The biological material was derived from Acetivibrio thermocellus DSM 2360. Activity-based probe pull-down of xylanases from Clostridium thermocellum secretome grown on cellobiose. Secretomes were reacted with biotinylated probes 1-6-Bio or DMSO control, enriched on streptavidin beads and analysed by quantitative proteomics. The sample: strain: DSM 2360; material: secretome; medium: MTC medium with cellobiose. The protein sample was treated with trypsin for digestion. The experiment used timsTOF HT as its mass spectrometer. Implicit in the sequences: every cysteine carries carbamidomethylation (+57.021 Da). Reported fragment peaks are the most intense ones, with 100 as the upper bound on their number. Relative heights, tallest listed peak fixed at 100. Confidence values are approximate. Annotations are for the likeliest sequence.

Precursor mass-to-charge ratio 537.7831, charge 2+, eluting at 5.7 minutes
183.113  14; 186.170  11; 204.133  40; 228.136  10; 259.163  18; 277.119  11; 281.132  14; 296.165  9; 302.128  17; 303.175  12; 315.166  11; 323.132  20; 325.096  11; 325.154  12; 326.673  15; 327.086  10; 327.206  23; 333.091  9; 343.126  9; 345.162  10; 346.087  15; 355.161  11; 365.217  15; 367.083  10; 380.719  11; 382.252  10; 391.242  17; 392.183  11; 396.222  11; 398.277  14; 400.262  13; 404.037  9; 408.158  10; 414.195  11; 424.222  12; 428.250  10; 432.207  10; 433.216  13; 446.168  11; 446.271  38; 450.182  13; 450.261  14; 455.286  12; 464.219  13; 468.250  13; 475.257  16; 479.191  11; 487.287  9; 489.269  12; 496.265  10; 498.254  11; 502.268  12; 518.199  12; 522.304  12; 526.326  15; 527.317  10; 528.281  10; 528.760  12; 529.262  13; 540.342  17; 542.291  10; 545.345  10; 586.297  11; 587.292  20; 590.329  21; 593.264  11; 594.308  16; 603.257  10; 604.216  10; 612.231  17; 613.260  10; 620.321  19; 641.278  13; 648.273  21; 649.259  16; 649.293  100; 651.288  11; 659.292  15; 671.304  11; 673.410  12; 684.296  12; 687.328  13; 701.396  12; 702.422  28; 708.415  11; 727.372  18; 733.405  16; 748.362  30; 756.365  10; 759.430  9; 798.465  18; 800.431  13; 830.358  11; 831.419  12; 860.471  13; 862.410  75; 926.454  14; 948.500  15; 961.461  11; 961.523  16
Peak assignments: y2 +GK (204.13); y4 +CD (479.19); y6 +LG (649.29); y6 2+ (325.15); y7 +V (748.36); y8 +N (862.41); y9 +V (961.46); b3 +IVN (327.21); y5-H2O (518.20); precursor-NH3 2+ (529.26); internal LGCD (446.17)
Interpretation: IVNVLGCDGK
Confidence in the match: almost certain, 99%
Molecular formula: C45H79N13O15S | Theoretical neutral mass: 1073.5539 Da | Mass error: -2.1 ppm | Matched intensity: 22% | Backbone bonds with an ion: 6 of 9 | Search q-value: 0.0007 | Observed mass: 1073.552 Da